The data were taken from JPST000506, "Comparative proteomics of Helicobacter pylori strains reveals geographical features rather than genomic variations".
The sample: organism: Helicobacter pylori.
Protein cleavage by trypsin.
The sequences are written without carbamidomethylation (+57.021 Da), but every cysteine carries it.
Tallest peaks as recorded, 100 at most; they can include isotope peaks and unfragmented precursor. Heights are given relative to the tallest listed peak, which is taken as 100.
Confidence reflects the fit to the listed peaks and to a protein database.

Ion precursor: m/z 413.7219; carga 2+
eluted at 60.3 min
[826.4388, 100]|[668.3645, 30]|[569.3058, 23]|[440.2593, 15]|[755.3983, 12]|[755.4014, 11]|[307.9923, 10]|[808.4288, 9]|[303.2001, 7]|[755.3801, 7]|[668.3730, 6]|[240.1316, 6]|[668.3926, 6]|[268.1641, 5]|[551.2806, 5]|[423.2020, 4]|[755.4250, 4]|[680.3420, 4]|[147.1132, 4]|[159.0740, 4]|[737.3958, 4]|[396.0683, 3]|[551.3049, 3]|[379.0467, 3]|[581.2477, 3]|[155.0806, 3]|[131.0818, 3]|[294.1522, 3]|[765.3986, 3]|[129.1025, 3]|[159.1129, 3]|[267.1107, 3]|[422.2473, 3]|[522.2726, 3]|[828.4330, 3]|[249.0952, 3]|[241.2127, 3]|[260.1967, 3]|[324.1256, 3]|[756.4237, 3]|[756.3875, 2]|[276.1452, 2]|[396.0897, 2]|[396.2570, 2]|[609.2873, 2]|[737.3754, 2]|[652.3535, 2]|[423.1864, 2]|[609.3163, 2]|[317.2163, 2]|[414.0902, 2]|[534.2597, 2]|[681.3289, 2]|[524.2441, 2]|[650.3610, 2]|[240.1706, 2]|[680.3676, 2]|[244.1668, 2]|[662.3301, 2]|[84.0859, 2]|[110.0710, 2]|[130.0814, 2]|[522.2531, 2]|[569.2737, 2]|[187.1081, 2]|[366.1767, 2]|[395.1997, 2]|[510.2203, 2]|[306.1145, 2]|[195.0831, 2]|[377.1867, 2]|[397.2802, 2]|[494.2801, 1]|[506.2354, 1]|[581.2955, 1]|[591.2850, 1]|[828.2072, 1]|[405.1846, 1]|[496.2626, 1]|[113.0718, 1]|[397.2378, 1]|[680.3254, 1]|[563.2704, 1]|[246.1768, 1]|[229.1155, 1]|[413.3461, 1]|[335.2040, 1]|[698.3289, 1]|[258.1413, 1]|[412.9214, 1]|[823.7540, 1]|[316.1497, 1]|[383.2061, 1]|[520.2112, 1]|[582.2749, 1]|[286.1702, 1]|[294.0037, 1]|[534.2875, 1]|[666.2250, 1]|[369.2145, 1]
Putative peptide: ASVEHGVK
Reliability: 0.99
Modifications: none
Chemical formula: C35H59N11O12
Error: -6.3 ppm
Explained intensity: 51%
Source protein: Cytotoxicity-associated immunodominant antigen (cagA, Q9ZLT1)
Residues: 1149-1156
Protein's organism: Helicobacter pylori
Order not shown by the fragments: none
Labelled peaks:
110.0710	immonium H
129.1025	y1-H2O
131.0818	a2
147.1132	y1
159.0740	b2
240.1316	b3-H2O
246.1768	y2
258.1413	b3
276.1452	y5-H2O++
286.1702	y3-NH3
294.1522	int HGV
303.2001	y3
316.1497	int SVE
366.1767	int VEH
422.2473	y4-H2O
440.2593	y4
506.2354	b5-H2O
524.2441	b5
551.2806	y5-H2O
569.3058	y5
650.3610	y6-H2O
662.3301	b7-H2O
668.3730	y6
680.3420	b7
737.3958	y7-H2O
755.4014	y7
826.4388	parent